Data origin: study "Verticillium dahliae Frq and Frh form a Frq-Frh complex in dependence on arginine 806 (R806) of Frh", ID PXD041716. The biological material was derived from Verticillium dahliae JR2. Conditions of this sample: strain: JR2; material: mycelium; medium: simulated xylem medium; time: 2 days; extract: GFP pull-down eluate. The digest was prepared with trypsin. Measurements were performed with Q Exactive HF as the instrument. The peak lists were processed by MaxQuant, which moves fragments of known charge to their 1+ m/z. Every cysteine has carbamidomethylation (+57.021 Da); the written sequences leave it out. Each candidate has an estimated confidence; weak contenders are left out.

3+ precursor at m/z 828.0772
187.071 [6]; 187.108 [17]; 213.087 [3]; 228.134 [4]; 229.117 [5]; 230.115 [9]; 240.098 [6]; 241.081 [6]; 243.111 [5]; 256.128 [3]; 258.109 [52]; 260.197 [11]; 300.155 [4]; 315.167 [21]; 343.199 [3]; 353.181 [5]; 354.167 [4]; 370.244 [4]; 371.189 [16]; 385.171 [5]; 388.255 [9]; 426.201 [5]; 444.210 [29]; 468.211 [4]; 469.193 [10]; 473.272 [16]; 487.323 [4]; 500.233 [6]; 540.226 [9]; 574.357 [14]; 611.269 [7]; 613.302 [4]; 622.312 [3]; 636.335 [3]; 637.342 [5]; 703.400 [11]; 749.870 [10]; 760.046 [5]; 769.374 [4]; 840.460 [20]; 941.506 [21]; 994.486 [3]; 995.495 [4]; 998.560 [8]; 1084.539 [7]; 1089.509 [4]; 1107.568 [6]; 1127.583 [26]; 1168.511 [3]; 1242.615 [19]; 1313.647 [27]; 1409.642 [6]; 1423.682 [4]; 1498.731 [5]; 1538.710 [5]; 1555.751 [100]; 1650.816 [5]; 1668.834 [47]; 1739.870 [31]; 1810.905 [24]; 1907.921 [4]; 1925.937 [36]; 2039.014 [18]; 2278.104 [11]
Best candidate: SVQEIDAALGGQADWTHESVQLK
Est. probability: 0.99
Also possible: -
Mods: none | Elemental formula: C107H168N30O38 | Error: -1.5 ppm | Bond coverage: 19 of 22 | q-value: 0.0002 | Precursor neutral mass: 2481.210 Da | Specificity: one end was not made by the enzyme | Residues the ladder does not order: S1-V2, G11-Q12, L22-K23
Ions assigned:
y2 260.197
y3 388.255
y4 487.323
y5 574.357
y6 703.400
y7 840.460
y8 941.506
y9 1127.583
y10 1242.615
y11 1313.647
y13 1498.731
y13^2 749.870
y14 1555.751
y15 1668.834
y16 1739.870
y17 1810.905
y18 1925.937
y19 2039.014
y20^2 1084.539
b2 187.108
b3 315.167
b4 444.210
y3-H2O 370.244
y6-H2O^2 343.199
y10-NH3^2 613.302
y14-NH3 1538.710
y14-H2O^2 769.374
y15-H2O 1650.816
y18-H2O 1907.921
y21-H2O 2278.104
b4-H2O 426.201
internal DA 187.071
internal VQ 228.134
internal ID 229.117
internal QE-CO 230.115
internal QE-H2O 240.098
internal GGQ 243.111
internal QE 258.109
internal IDA 300.155